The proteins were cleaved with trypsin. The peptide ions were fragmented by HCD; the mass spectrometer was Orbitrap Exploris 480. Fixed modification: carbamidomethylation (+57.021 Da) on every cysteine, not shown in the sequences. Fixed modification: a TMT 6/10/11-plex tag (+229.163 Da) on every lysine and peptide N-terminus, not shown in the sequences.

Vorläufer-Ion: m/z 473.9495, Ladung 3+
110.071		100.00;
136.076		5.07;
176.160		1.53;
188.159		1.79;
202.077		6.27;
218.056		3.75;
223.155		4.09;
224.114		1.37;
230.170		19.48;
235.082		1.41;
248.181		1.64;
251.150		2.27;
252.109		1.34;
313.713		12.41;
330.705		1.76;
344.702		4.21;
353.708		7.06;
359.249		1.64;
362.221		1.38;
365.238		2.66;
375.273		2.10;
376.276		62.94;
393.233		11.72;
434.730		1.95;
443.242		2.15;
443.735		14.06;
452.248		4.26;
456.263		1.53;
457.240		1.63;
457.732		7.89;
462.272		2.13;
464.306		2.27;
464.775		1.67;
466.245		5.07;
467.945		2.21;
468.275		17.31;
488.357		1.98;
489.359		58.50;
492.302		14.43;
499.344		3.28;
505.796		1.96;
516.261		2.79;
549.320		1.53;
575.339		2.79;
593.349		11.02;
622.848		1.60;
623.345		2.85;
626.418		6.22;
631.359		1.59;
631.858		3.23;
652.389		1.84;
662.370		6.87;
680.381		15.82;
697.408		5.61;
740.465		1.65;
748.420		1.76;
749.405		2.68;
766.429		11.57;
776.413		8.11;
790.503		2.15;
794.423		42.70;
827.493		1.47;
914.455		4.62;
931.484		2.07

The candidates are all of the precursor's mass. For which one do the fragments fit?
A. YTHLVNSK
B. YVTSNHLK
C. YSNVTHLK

Option B. b and y ions matched to peaks: 2 for A, 14 for B and 8 for C.

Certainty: 99%
Fragment assignments: immonium H = 110.071; y1 = 376.276; y2 = 489.359; b5 = 794.423; cleaved tag = 230.170; precursor-NH3(3+) = 468.275; b4 = 680.381; b2 = 492.302; y3(2+) = 313.713; b1 = 393.233; a5 = 766.429; b3 = 593.349; b5-H2O = 776.413; b6-NH3(2+) = 457.732; b4-H2O = 662.370; y3 = 626.418; immonium Y = 136.076; b6(2+) = 466.245; b6-NH3 = 914.455; int(HL-CO) = 223.155; b3-H2O = 575.339; a1 = 365.238; a2 = 464.306; int(HL) = 251.150; precursor-H2O(3+) = 467.945; b6 = 931.484; y7-NH3(2+) = 505.796; a4 = 652.389; y6(2+) = 464.775; y4 = 740.465; y1-NH3 = 359.249; b6-H2O(2+) = 457.240; y6-NH3(2+) = 456.263; y5 = 827.493; y4-NH3(2+) = 362.221; int(NH-CO) = 224.114; int(NH) = 252.109